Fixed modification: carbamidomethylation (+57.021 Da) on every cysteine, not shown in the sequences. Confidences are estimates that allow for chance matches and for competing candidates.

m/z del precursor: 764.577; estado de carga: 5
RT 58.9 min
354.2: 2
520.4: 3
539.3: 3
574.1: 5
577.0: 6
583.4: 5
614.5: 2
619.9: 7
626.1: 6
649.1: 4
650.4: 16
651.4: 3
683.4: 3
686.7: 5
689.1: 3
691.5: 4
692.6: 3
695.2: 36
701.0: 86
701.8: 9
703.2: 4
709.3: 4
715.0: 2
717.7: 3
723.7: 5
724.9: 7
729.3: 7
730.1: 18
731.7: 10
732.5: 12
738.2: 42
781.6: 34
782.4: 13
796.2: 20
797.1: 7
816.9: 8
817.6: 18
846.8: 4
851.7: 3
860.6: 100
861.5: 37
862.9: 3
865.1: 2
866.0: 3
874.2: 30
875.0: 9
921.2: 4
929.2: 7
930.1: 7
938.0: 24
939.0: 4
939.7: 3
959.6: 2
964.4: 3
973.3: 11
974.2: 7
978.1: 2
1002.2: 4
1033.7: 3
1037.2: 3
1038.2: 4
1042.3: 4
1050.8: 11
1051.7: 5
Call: GHSQHLEHLLFYGAEPGAQNASGNTALHICALYNK (fairly confident)
Modified residues: only the fixed ones | Theoretical neutral mass: 3817.8383 Da | Backbone bonds with an ion: 9 of 34 | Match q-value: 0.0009 | Measured neutral mass: 3817.849 Da | Residues the ladder does not order: G1-F11, G13-A14, P16-A18, G23-K35
Peak labels:
650.4,b11++
701.0,y20+++
730.1,b20+++
731.7,b12++
738.2,y13++
781.6,y14++
796.2,b14++
860.6,b15++
874.2,y16++
973.3,b18++
1050.8,y20++

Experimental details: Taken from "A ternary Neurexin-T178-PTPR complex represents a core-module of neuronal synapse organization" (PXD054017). Species in the dataset: Mus musculus and Rattus norvegicus. Recorded for this sample: material: brain membrane fraction; treatment: affinity purification with anti-CAC1E; method: Orbitrap Elite, CID top10. Proteolysis was carried out with trypsin. The method of fragmentation was CID. Low-resolution MS/MS; allow 0.5 m/z on fragment masses.